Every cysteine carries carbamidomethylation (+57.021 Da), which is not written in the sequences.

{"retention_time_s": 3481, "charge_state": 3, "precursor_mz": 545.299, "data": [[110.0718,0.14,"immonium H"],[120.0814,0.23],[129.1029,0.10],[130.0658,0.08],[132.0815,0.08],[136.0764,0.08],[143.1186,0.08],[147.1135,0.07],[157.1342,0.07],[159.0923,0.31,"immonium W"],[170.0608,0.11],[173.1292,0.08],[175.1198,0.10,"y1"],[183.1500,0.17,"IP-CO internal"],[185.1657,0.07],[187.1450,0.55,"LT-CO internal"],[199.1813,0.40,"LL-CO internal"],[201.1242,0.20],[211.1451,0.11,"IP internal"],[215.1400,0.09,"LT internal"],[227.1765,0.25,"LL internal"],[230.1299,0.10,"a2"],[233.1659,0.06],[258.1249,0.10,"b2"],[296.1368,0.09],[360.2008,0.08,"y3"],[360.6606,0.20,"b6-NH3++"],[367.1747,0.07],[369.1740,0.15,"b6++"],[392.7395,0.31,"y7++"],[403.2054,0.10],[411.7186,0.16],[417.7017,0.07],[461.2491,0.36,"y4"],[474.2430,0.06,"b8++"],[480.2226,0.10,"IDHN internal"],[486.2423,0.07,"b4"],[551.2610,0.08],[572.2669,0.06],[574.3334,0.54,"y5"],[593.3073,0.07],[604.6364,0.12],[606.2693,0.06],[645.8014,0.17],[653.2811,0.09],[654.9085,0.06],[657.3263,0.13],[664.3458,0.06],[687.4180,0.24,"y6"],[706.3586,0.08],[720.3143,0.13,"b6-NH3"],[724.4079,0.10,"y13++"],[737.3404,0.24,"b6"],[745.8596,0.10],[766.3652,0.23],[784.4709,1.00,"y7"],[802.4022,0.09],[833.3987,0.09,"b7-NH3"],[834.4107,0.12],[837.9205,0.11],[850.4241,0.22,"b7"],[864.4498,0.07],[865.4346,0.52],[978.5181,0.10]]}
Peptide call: WAIDHNIPLLTNAR (confidence 99%)
Mods: none
Chemical formula: C74H116N22O20
Calculated monoisotopic mass: 1632.8736 Da
Matched intensity: 60%
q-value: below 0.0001
Order taken from the database: I3-D4, H5-N6, N12-A13

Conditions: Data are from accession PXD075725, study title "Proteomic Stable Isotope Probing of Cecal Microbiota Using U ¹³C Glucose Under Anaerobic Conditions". Experimental condition: organism: mouse cecal microbiota; treatment: 100% U-13C glucose labelling; medium: deoxygenated M9 medium with 0.3 g/L sodium thioglycolate; setting: anaerobic incubation. The peptides come from proteins digested with trypsin. Setup: Orbitrap Fusion Lumos, HCD.